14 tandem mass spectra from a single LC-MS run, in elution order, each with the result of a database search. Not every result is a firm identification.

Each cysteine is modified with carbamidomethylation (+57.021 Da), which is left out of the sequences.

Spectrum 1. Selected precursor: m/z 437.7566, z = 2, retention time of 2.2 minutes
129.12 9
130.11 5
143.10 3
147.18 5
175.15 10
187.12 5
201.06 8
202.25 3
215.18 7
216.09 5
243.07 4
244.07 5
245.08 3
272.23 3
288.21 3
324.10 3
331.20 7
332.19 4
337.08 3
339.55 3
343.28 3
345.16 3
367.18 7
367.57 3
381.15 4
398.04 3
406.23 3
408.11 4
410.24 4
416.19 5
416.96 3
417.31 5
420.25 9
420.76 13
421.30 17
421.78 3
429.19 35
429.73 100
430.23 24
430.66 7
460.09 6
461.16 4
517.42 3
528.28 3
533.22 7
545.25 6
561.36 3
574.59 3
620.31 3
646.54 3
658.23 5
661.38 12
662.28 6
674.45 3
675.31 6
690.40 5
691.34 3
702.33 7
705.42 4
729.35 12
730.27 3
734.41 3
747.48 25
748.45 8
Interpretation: no peptide assigned

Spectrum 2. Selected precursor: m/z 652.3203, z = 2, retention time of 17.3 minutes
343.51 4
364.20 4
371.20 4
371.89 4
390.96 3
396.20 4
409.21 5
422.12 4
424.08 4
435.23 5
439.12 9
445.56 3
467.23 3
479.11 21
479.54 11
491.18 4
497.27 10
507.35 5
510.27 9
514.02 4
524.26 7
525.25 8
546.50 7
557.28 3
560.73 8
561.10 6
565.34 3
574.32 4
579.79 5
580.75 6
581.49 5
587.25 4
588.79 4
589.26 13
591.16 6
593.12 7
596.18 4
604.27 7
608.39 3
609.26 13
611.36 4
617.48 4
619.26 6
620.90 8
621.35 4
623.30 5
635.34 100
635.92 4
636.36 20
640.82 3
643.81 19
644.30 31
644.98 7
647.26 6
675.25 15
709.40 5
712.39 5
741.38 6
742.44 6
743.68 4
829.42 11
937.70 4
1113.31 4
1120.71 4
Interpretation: no confident match

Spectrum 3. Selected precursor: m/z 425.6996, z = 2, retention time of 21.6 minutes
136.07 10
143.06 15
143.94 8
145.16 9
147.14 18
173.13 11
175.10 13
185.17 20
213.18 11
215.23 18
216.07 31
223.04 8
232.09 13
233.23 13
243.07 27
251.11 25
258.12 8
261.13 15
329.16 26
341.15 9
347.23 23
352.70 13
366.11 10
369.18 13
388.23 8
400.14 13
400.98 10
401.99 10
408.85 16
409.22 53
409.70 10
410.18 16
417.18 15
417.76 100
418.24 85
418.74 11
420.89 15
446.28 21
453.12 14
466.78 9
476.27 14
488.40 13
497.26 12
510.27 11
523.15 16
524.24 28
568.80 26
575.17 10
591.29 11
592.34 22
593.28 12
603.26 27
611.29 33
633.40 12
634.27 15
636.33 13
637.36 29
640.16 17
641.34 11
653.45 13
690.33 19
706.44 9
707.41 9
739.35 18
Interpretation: unassigned

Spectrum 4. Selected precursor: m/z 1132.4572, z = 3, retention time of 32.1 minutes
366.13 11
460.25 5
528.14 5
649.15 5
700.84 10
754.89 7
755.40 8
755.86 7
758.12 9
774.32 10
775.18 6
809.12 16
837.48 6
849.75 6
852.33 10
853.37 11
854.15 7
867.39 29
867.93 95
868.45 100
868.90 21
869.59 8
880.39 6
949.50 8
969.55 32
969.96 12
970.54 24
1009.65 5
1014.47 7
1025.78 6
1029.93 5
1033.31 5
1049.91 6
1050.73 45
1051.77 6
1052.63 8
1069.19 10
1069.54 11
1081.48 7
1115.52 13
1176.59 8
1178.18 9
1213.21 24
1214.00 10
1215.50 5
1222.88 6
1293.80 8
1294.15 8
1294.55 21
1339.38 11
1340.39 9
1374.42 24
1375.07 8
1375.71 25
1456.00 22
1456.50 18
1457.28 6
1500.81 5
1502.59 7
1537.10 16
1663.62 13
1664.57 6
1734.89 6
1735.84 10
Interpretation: unassigned

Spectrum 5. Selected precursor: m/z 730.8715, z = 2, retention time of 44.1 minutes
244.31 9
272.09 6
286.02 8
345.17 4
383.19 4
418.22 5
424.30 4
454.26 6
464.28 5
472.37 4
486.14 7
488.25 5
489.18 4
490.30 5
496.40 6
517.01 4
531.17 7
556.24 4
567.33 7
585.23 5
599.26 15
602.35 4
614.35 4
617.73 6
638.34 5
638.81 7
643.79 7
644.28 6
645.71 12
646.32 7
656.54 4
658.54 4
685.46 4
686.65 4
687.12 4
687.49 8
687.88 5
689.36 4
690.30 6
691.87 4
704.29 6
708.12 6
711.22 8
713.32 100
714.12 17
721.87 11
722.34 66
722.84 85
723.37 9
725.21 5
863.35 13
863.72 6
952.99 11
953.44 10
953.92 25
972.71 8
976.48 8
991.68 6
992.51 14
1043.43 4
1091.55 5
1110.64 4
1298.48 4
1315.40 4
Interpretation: no confident match

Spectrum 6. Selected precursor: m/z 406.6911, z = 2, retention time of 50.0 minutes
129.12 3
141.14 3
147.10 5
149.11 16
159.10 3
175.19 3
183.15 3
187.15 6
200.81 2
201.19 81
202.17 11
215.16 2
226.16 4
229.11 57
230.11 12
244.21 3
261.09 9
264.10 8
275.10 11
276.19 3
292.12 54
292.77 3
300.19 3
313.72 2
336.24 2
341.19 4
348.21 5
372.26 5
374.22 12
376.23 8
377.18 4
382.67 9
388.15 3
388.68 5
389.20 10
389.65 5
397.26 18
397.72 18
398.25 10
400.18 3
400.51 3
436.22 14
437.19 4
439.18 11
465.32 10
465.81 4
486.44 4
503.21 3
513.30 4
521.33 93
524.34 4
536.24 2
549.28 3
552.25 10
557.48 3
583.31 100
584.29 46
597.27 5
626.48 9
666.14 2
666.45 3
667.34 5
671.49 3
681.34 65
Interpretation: unidentified

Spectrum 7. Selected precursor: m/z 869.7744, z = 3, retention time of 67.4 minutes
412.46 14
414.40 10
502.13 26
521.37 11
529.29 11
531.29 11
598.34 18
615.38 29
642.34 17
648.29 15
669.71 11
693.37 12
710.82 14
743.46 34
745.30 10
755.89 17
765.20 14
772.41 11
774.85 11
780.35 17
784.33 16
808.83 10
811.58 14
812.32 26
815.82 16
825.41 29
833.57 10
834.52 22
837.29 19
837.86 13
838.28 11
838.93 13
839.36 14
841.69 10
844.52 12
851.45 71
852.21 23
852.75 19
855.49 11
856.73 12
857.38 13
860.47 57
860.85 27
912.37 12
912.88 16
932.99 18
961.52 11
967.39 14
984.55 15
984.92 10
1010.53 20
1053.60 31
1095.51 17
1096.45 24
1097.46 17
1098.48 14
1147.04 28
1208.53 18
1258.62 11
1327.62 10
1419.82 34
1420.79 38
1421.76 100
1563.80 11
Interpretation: no reliable match

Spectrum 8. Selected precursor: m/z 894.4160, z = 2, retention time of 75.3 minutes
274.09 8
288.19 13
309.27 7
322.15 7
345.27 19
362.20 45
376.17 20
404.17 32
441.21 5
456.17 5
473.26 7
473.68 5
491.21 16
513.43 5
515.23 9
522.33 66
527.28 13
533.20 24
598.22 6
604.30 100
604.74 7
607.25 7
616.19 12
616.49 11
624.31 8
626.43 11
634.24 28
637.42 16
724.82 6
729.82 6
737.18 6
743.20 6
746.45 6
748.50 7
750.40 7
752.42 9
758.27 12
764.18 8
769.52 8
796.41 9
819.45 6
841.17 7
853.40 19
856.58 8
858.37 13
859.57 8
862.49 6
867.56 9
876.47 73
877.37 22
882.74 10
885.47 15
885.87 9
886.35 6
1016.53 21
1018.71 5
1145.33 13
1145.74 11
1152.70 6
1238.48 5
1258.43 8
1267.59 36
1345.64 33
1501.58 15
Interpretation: no reliable match

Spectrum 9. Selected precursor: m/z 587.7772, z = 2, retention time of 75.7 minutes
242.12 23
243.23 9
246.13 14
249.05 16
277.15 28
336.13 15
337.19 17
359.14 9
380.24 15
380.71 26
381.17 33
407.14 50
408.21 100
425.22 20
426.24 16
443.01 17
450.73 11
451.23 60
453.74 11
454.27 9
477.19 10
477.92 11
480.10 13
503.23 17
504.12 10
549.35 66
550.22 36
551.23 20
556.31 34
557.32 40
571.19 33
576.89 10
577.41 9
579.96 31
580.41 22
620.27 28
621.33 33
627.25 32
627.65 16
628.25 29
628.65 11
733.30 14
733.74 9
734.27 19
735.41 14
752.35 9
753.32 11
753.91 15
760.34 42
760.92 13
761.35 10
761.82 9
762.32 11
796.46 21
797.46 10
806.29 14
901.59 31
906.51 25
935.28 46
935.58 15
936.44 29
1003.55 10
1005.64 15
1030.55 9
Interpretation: unknown

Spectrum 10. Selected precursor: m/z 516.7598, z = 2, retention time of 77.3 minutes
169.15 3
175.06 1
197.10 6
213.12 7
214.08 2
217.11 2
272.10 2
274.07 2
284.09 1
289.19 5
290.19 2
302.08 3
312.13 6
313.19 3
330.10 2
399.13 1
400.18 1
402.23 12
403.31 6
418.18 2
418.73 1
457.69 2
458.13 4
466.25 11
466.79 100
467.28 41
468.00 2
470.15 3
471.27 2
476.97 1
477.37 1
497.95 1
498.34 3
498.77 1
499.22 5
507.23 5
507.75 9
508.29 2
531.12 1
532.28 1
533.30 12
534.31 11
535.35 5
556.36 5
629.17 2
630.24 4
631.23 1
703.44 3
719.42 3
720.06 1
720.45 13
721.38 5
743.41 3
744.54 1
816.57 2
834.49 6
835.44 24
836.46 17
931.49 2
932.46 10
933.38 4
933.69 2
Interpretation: unidentified

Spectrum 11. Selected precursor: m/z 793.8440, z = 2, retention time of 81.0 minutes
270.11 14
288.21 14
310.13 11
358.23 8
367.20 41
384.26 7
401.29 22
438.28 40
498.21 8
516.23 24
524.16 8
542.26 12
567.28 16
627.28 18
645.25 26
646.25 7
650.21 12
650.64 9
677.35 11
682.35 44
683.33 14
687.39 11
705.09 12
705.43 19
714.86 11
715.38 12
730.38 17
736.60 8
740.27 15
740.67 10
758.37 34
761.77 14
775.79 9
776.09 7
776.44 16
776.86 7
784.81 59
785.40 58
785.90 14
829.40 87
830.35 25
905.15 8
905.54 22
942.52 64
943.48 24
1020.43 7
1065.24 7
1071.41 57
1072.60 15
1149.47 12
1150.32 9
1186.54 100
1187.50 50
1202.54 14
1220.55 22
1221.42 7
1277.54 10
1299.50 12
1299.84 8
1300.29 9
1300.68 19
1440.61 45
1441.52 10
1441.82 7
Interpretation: no confident match

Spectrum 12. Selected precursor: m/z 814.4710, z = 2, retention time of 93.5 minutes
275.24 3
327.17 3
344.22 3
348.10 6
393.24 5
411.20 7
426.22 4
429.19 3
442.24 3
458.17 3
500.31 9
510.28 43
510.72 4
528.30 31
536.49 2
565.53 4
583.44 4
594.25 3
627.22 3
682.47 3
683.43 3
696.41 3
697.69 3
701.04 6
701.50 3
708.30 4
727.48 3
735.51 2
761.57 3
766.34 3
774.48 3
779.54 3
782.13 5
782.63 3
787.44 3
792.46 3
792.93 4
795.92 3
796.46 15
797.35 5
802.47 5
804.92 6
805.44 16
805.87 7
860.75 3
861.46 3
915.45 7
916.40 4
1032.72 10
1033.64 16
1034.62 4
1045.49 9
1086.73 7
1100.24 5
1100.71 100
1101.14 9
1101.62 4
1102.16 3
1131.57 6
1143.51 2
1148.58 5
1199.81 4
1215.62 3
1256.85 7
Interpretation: GVSGAGVPATPVVLLYK
Reliability: moderate, 65%
Assignments: 536.49 is y4 | 1100.71 is y10 | 1199.81 is y11 +V | 1256.85 is y12 +G | 429.19 is b6 | 528.30 is b7 +V | 696.41 is b9 +PA | 411.20 is b6-H2O | 510.28 is b7-H2O | 779.54 is b10-H2O | 344.22 is a5 | 500.31 is a7 | 805.44 is precursor-H2O^2

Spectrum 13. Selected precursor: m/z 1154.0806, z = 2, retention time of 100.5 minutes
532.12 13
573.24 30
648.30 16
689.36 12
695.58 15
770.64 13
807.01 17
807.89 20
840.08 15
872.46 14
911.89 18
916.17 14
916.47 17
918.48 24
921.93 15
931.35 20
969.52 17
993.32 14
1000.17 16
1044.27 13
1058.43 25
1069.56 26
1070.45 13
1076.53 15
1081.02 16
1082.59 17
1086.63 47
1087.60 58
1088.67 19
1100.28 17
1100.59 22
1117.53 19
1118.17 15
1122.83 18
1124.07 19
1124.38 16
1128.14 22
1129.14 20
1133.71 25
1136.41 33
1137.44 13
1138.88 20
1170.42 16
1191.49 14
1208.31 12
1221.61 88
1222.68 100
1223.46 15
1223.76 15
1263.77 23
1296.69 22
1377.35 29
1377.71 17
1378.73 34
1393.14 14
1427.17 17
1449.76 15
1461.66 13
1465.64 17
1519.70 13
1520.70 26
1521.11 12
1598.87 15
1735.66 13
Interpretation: FVAAGTQIAAGVPFM[Oxidation]IGEPEGTK
Reliability: low, 40%
Assignments: 1124.38 is y10 | 1221.61 is y11 +P | 1377.35 is y13 +GV | 689.36 is y13^2 | 1519.70 is y15 +AA | 931.35 is y18^2 +TQI | 1086.63 is b12 | 969.52 is b11-H2O

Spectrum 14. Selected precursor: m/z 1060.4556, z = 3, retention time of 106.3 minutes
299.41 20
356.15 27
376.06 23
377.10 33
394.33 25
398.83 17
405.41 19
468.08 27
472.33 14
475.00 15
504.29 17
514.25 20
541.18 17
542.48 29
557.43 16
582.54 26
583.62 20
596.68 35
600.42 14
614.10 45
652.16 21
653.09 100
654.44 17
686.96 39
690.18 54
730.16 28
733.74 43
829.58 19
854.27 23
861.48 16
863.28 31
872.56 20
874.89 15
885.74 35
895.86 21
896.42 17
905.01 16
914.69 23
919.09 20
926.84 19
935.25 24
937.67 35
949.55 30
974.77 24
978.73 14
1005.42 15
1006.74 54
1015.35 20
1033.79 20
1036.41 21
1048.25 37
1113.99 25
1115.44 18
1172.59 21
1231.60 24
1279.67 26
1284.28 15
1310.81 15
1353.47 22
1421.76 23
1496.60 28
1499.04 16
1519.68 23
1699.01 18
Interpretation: unassigned

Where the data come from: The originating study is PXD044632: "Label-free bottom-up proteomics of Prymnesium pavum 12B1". Sampled organism(s): Prymnesium parvum. Sample conditions: strain: 12B1; material: lyophilized cell pellet; extract: tryptic peptides (urea/SDS lysate). The sample was digested using trypsin. Run on Orbitrap Fusion, fragmented with CID. Fragments were measured at unit resolution, so match them within 0.5 m/z.